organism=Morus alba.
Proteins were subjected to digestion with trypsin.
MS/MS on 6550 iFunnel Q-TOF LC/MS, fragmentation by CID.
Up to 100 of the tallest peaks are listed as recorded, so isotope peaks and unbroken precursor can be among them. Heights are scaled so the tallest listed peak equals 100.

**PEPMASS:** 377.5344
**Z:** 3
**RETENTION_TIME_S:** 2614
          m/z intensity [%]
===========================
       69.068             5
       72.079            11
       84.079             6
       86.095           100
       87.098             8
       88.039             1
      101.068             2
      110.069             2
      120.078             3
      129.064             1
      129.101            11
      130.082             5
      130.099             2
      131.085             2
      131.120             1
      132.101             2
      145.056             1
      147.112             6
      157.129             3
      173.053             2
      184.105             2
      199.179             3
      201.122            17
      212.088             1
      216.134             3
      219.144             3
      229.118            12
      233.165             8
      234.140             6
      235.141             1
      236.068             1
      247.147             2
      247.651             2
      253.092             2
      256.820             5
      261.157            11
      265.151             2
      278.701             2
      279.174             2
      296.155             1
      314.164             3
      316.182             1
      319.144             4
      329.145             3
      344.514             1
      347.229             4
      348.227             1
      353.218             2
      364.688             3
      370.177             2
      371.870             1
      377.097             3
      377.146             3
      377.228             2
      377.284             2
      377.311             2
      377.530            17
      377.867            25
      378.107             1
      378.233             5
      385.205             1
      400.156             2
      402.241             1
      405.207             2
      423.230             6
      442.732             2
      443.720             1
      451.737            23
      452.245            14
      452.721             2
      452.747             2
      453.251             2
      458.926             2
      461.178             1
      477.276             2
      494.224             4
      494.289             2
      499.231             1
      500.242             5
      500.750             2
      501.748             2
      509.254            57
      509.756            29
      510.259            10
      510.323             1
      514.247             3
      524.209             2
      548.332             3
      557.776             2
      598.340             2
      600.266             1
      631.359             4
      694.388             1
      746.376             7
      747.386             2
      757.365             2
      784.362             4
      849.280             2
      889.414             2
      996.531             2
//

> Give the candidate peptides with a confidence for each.
IDGVDHFLSK
Est. probability: 99%

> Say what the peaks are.
- 147.11: y1
- 234.14: y2
- 347.23: y3
- 494.29: y4
- 631.36: y5
- 316.18: y5 2+
- 746.38: y6
- 423.23: y7 2+
- 451.74: y8 2+
- 509.25: y9 2+
- 229.12: b2
- 385.21: b4
- 500.24: b5
- 784.36: b7
- 129.10: y1-H2O
- 216.13: y2-H2O
- 477.28: y4-NH3
- 364.69: y6-H2O 2+
- 442.73: y8-H2O 2+
- 201.12: a2
- 377.53: parent 3+
- 233.17: int. FL-CO
- 253.09: int. DH
- 261.16: int. FL
- 499.23: int. VDHF
- 72.08: imm. V
- 84.08: imm. K-NH3
- 86.10: imm. L/I
- 88.04: imm. D
- 110.07: imm. H
- 120.08: imm. F
- 87.10: imm. L/I isotope
- 235.14: y2 isotope
- 509.76: y9 2+ isotope
- 510.26: y9 2+ 2nd isotope

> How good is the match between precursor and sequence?
The calculated value is m/z 377.5329, and the resulting error is +4.1 ppm.